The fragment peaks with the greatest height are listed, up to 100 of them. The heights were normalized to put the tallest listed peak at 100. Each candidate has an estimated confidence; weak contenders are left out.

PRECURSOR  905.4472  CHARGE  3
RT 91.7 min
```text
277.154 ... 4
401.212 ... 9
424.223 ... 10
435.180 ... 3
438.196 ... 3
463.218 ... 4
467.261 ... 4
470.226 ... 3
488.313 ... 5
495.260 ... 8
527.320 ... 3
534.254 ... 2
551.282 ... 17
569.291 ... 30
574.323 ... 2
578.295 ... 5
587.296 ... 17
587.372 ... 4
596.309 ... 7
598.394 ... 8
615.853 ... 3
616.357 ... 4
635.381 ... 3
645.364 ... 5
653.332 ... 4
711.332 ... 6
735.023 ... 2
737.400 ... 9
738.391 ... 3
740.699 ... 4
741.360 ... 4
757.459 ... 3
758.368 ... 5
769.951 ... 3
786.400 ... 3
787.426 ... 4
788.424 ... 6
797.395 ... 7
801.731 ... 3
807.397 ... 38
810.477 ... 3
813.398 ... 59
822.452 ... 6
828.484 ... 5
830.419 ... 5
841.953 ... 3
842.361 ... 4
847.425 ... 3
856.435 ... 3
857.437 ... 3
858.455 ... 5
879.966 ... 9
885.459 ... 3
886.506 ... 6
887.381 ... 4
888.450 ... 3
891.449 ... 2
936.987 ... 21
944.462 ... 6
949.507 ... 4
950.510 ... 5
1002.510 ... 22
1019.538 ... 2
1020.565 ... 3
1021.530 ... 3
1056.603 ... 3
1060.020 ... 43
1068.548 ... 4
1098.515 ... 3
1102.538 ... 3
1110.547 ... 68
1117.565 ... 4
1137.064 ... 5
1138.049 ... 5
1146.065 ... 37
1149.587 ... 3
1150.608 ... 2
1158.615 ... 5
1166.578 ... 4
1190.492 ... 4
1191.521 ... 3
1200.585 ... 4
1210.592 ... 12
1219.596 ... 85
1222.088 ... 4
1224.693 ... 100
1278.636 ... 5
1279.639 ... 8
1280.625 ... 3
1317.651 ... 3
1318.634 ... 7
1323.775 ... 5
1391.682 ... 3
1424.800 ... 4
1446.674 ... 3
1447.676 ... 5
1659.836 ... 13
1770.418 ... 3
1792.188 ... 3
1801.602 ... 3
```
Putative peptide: YIFATDMNDAVNQ(+0.98)FVEKEPGVVVK
Posterior probability: 0.45
Competing matches: YIFATDMNDAVN(+0.98)QFVEKEPGVVVK (0.40)
Precursor neutral mass: 2713.320 Da
Annotation for the leading candidate:
1219.596,y22²⁺
1110.547,y20²⁺
813.398,y22³⁺
1060.020,y19²⁺
1146.065,y21²⁺
1002.510,y18²⁺
936.987,y17²⁺
1210.592,y22-H2O²⁺
424.223,b3
737.400,y13²⁺
879.966,y16²⁺
598.394,y6
495.260,b4
596.309,b5
711.332,b6
822.452,y15²⁺
578.295,b5-H2O
1137.064,y21-H2O²⁺
277.154,b2
616.357,y11²⁺ isotope
467.261,a4
615.853,y11²⁺

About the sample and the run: Digestion protease: trypsin. The measurements used LTQ Orbitrap Velos as the mass spectrometer and CID for fragmentation.